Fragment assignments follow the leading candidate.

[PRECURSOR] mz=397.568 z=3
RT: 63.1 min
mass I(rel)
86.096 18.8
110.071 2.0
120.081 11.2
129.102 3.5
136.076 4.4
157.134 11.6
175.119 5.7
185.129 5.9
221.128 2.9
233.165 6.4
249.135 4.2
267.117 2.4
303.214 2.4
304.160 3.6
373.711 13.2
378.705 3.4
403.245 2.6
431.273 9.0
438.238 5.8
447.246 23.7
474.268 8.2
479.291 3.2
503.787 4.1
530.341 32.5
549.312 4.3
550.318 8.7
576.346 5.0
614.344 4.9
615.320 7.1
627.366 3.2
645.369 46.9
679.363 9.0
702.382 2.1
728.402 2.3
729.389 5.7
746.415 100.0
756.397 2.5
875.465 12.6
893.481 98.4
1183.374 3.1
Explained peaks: 175.119 [y1 +R]; 303.214 [y2 +K]; 431.273 [y3 +Q]; 530.341 [y4 +V]; 645.369 [y5 +D]; 746.415 [y6 +T]; 373.711 [y6²⁺]; 893.481 [y7 +F]; 447.246 [y7²⁺]; 503.787 [y8²⁺ +I]; 185.129 [b2 +IA]; 728.402 [y6-H2O]; 729.389 [y6-NH3]; 438.238 [y7-H2O²⁺]; 157.134 [a2]; 86.096 [immonium L/I]; 120.081 [immonium F]
Peptide call: IAIFTDVQKR
Reliability: firm, 99%
Calculated mass: 1189.6819 Da | Explained intensity: 78% | Cleavages seen: 8 of 9 | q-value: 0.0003 | From protein: Cytoskeleton-associated protein 4 (Ckap4, Q8BMK4) | Position in protein: 231-240 | Protein's organism: Mus musculus | Termini: one end was not made by the enzyme | Residues whose order the peaks leave open: I1-A2

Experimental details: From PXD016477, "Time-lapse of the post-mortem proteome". In terms of species, the sample is from Mus musculus. The sample: strain: CBB6F1; material: mandible (dentary); genotype: wild type; treatment: post-mortem at 21 °C; time: 24 h post-mortem. The protein sample was treated with trypsin for digestion. Measurements were performed with Q Exactive as the instrument.